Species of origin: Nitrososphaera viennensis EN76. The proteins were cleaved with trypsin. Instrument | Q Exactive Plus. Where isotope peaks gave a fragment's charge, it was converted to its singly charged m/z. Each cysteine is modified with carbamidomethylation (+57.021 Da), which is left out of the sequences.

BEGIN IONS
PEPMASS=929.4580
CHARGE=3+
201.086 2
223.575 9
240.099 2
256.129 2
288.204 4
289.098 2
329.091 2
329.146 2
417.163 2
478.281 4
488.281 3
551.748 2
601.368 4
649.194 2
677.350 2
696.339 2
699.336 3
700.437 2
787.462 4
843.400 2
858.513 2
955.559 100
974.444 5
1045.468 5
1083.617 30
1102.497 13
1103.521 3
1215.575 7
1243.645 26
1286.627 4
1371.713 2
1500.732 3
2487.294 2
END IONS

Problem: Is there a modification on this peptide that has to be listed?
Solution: None.

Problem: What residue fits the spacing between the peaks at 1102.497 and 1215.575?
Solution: It works out to 113.078, which fits leucine or isoleucine (L/I) (residue mass 113.084).

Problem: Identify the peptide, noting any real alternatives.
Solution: GSHVSLDFMAGLAEQCGAPASVIAEIR
Match probability: 0.99

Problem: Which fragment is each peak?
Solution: 955.56 y9 | 1083.62 y11 | 1243.65 y12 | 1102.50 b11 | 1215.58 b12 | 974.44 b9 | 1045.47 b10 | 1286.63 b13 | 478.28 y9^2 | 601.37 y5 | 787.46 y7 | 288.20 y2 | 699.34 b14-18^2 | 1103.52 y21^2 | 488.28 y4 | 1500.73 y14 | 696.34 b7 | 700.44 y6 | 843.40 b8 | 1371.71 y13 | 551.75 b11^2 | 201.09 int AE | 858.51 y8 | 289.10 int QC | 256.13 int PAS | 329.15 int AEQ | 677.35 y13-18^2

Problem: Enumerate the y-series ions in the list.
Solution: y2, y4, y5, y6, y7, y8, y9, y11, y12, y13, y14 and y21.

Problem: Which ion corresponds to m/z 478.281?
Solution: Ion y9^2 is the peak at m/z 478.281: the last 9 residues (PASVIAEIR), charge 2+.

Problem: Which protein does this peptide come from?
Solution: Cobalt-precorrin-5B C(1)-methyltransferase (cbiD, A0A060HG95), residues 280 to 306.

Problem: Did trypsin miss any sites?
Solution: Missed sites: 0.